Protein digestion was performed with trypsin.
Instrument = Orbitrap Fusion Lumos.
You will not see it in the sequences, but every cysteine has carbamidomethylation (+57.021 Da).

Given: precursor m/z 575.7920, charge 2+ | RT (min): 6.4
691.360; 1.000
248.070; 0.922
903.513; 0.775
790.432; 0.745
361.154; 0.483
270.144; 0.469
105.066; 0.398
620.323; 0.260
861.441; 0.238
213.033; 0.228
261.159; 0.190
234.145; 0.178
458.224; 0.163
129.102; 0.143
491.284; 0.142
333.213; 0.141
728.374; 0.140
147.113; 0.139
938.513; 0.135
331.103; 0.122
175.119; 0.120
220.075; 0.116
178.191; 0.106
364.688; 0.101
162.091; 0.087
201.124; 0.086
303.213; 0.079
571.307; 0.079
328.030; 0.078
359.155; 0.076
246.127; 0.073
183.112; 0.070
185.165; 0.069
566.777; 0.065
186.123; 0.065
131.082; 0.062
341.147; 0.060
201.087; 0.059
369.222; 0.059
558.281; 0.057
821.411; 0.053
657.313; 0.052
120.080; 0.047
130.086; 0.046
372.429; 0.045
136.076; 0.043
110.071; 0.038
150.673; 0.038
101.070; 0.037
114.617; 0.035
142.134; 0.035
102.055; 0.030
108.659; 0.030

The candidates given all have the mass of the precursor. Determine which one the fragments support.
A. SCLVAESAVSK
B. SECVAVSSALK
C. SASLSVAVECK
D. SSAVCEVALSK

A - SCLVAESAVSK. Counting the matched b and y ions gives 10 for A, 1 for B, 1 for C and 2 for D.

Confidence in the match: 99%
Identified fragments:
m/z 147.11: y1
m/z 234.15: y2
m/z 333.21: y3
m/z 491.28: y5
m/z 620.32: y6
m/z 691.36: y7
m/z 790.43: y8
m/z 903.51: y9
m/z 248.07: b2
m/z 361.15: b3
m/z 129.10: y1-H2O
m/z 130.09: y1-NH3
m/z 220.08: a2
m/z 201.09: int(AE)
m/z 359.16: int(AESA)
m/z 102.06: imm. E